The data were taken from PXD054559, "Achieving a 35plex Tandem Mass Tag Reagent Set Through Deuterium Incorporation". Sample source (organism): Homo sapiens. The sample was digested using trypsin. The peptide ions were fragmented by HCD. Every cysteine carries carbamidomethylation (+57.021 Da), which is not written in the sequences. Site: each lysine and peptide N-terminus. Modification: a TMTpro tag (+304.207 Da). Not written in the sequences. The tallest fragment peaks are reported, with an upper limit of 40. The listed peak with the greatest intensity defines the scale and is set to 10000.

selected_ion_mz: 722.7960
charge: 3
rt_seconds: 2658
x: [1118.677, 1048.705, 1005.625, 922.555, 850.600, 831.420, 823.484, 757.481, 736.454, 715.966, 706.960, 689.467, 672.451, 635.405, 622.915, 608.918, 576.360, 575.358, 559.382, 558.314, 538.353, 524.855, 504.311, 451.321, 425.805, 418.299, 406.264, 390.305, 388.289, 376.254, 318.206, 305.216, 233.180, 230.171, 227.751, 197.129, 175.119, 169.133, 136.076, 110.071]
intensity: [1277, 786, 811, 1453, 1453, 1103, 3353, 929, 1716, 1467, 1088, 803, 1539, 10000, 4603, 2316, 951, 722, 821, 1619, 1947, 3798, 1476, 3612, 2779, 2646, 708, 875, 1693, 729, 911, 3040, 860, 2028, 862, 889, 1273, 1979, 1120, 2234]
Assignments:
int PV-CO	169.133
int PV	197.129
intact tag	305.216
y3++	318.206
a1	390.305
b1	418.299
b2++	425.805
y1	451.321
b4++	524.855
y2	538.353
b6++	622.915
y3	635.405
b7++	672.451
b8-H2O++	706.960
b8++	715.966
y4	736.454
b9-H2O++	757.481
y5	823.484
b2	850.600
y6	922.555
b4	1048.705
y8	1118.677
Candidates:
1. IKPTPVVSTPSK (confidence 99%)
PTMs: only the fixed ones
Precursor error: +2.6 ppm
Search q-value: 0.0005
Neutral mass: 2165.366 Da
Cleavage: one end was not made by the enzyme
Order not fixed by the main ion series: P3-T4, P5-V6